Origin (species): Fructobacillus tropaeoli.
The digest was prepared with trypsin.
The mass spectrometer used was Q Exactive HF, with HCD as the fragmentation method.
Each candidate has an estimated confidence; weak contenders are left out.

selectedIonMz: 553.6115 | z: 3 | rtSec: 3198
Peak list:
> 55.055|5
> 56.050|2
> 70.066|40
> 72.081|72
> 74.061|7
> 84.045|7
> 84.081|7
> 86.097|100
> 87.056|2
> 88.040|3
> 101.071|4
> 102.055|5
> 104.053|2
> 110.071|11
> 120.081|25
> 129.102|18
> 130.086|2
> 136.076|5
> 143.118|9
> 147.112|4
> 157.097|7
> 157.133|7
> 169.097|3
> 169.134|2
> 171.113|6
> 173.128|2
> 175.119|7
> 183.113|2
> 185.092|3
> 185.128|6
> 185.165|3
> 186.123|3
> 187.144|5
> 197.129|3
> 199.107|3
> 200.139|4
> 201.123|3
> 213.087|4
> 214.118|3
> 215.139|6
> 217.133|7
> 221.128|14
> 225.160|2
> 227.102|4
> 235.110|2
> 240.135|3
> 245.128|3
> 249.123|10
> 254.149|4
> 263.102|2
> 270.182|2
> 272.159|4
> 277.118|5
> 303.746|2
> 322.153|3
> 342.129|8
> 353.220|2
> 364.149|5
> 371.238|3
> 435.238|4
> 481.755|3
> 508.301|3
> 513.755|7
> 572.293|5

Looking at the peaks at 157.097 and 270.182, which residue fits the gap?
Observed 113.085, residue mass 113.084, matched to leucine or isoleucine (L/I).

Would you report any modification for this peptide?
Yes, the peptide is modified: oxidation on M13.

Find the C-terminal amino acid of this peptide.
Arginine, symbol R.

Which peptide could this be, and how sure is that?
VGLTFDPEDIHIM[Oxidation]R
Match probability: 99%
Other contenders: nothing close

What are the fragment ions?
70.066 [imm P], 72.081 [imm V], 74.061 [imm T], 84.045 [imm E-H2O], 86.097 [imm L/I], 88.040 [imm D], 102.055 [imm E], 104.053 [imm M], 110.071 [imm H], 120.081 [imm F], 129.102 [a2], 143.118 [internal GL-CO], 157.097 [b2], 171.113 [internal GL], 175.119 [y1], 185.092 [internal DP-CO], 187.144 [internal LT-CO], 197.129 [internal LT-H2O], 199.107 [internal PE-CO], 213.087 [internal DP], 215.139 [internal LT], 221.128 [internal TF-CO], 227.102 [internal PE], 249.123 [internal TF], 254.149 [internal GLT-H2O], 263.102 [internal FD], 270.182 [b3], 272.159 [internal GLT], 322.153 [y2], 342.129 [internal DPE], 353.220 [b4-H2O], 364.149 [internal TFD], 371.238 [y3-CH4SO], 435.238 [y3], 481.755 [y8-CH4SO^2], 508.301 [y4-CH4SO], 513.755 [y8^2], 572.293 [y4]

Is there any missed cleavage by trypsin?
None were missed.